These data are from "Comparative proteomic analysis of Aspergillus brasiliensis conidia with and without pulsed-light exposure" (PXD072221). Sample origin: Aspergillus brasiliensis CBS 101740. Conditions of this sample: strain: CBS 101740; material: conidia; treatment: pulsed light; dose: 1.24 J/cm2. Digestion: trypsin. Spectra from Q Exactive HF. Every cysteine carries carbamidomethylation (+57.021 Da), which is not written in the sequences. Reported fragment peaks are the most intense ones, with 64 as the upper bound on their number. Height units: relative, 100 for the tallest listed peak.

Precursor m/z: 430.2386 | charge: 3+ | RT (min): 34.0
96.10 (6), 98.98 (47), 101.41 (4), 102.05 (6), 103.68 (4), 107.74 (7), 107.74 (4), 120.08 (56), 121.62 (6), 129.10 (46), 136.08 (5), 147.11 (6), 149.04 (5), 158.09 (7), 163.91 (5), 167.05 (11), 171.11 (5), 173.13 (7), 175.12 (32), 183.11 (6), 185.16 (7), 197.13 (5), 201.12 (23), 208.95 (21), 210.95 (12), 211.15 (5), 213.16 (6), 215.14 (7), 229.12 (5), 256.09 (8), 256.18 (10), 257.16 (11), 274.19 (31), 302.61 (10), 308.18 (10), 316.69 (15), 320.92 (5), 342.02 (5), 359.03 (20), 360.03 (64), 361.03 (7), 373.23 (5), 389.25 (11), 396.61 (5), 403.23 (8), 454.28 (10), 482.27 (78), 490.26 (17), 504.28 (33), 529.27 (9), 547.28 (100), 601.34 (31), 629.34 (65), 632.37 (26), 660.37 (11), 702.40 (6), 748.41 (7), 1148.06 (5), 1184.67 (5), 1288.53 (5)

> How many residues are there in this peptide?
Length: 11 residues.

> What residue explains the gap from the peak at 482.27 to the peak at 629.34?
Spacing 147.07 -> phenylalanine (F), residue mass 147.07.

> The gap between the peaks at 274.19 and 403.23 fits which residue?
With a residue mass of 129.04, glutamate (E) matches the gap of 129.04.

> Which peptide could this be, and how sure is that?
RVPEFIGSEVR
Confidence: 0.99
Other candidates: none in contention

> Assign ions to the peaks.
102.05,imm. E
120.08,b2-NH3^2+
158.09,y1-NH3
171.11,IG internal
175.12,y1
197.13,VP internal
201.12,EV-CO internal
229.12,EV internal
256.18,b2
257.16,y2-NH3
274.19,y2
403.23,y3
454.28,a4
482.27,b4
490.26,y4
529.27,y5-H2O
547.28,y5
601.34,a5
629.34,b5
660.37,y6

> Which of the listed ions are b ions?
b2, b4 and b5.